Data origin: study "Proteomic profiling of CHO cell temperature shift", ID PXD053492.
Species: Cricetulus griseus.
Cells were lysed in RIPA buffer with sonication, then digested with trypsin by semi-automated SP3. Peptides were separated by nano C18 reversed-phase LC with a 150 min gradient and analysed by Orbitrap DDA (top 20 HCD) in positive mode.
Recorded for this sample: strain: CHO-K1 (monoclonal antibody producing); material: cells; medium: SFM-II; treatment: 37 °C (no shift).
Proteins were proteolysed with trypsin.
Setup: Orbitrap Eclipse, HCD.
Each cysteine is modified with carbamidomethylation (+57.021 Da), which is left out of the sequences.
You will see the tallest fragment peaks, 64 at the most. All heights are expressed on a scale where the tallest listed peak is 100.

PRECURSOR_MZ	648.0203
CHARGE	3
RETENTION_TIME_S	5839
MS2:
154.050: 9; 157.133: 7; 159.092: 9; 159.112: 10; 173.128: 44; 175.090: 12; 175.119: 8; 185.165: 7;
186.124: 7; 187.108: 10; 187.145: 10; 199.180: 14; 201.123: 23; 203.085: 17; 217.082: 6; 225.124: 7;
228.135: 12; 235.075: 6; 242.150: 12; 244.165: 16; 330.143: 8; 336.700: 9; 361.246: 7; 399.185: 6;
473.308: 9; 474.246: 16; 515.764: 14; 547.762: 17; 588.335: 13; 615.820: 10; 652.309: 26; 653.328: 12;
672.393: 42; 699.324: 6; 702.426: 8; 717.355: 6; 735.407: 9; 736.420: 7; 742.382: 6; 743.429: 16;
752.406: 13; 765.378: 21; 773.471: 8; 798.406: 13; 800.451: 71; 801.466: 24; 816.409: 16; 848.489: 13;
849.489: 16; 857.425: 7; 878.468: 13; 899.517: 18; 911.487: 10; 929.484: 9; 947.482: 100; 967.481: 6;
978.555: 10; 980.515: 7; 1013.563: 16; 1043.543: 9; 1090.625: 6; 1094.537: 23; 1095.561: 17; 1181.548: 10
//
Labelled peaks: 159.11 a2 | 187.11 b2 | 228.14 int. VGA | 336.70 y6(2+) | 361.25 y3 | 672.39 y6 | 743.43 y7 | 798.41 b9-H2O | 800.45 y8 | 816.41 b9 | 878.47 y18(2+) | 899.52 y9 | 911.49 b10-H2O | 929.48 b10 | 1013.56 y10 | 1043.54 b11
Peptide call: VSGIDATTALNVGAPDVTLK 90%
Elemental formula: C84H144N22O30; Monoisotopic mass: 1941.0419 Da; Precursor mass error: -1.4 ppm; Share of listed intensity explained: 29%; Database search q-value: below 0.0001; Precursor neutral mass: 1941.039 Da